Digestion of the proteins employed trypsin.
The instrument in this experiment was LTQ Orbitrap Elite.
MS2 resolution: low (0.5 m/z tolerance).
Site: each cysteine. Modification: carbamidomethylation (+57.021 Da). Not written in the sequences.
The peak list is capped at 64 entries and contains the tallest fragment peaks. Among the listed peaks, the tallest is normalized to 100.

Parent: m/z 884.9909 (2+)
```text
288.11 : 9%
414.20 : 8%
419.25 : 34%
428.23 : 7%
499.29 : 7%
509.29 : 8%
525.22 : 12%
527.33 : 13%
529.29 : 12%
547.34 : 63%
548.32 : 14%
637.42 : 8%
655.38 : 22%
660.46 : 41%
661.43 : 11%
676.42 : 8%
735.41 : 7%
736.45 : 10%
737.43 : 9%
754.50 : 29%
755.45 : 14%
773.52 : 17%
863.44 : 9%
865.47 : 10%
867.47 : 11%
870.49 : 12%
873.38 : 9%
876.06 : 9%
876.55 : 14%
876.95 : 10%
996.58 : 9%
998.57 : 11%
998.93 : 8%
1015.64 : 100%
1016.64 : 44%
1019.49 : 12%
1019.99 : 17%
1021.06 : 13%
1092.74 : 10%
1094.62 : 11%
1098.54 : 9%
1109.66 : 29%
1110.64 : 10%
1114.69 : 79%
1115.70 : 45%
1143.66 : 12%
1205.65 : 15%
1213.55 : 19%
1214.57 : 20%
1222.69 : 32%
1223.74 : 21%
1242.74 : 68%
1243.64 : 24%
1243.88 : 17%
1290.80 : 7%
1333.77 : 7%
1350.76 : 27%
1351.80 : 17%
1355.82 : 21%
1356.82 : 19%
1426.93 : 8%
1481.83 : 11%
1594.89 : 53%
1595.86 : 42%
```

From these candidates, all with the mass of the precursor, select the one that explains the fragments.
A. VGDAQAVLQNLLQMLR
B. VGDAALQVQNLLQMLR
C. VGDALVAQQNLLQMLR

Option B: VGDAALQVQNLLQMLR. Number of matched b and y ions: 14 for A, 20 for B and 16 for C.

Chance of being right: 0.99
Assignments: 288.11 is y2, 414.20 is b5, 419.25 is y3, 499.29 is a6, 509.29 is b6-H2O, 527.33 is b6, 529.29 is y4-H2O, 547.34 is y4, 548.32 is y4 isotope, 637.42 is b7-H2O, 655.38 is b7, 660.46 is y5, 661.43 is y5 isotope, 736.45 is b8-H2O, 754.50 is b8, 773.52 is y6, 865.47 is b9-NH3, 870.49 is y7-NH3, 876.06 is prec-H2O++, 996.58 is b10, 998.57 is y8-NH3, 1015.64 is y8, 1016.64 is y8 isotope, 1109.66 is b11, 1110.64 is b11 isotope, 1114.69 is y9, 1115.70 is y9 isotope, 1205.65 is b12-NH3, 1222.69 is b12, 1223.74 is b12 isotope, 1242.74 is y10, 1243.64 is y10 isotope, 1333.77 is b13-NH3, 1350.76 is b13, 1351.80 is b13 isotope, 1355.82 is y11, 1356.82 is y11 isotope, 1426.93 is y12, 1481.83 is b14, 1594.89 is b15, 1595.86 is b15 isotope